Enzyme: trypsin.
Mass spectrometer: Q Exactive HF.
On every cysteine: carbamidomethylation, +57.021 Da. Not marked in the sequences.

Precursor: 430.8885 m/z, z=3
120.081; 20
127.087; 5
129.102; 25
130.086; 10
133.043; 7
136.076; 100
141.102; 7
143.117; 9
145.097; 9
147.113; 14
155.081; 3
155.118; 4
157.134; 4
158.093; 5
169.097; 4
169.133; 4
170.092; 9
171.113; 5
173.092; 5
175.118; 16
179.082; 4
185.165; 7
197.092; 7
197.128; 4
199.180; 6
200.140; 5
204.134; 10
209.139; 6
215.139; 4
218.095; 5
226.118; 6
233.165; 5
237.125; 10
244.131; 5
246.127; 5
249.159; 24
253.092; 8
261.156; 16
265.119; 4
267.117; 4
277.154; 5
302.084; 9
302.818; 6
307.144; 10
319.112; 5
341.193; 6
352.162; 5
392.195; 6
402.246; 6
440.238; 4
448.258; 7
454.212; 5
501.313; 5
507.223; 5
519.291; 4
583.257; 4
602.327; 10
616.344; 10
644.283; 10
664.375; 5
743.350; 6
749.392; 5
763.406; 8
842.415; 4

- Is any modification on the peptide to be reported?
  No, none.

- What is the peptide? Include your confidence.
  ATYIVVHDGMGK (prob. 98%)

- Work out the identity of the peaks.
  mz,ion
136.076,Imm-Y
129.102,y1-H2O
147.113,y1
204.134,y2
644.283,y6
130.086,y1-NH3
145.097,a2
392.195,y4
743.350,y7
507.223,y5
173.092,b2
352.162,internal VHD
842.415,y8
155.081,b2-H2O

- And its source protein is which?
  NUDIX hydrolase (PMI1779, B4EZE7, Proteus mirabilis), residues 39 to 50.

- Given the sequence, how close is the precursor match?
  The calculated m/z comes out at 430.8885, for an error of -0.1 ppm.

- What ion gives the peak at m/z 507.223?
  m/z 507.223 is due to y5, that is, the last 5 residues (DGMGK), charge 1+.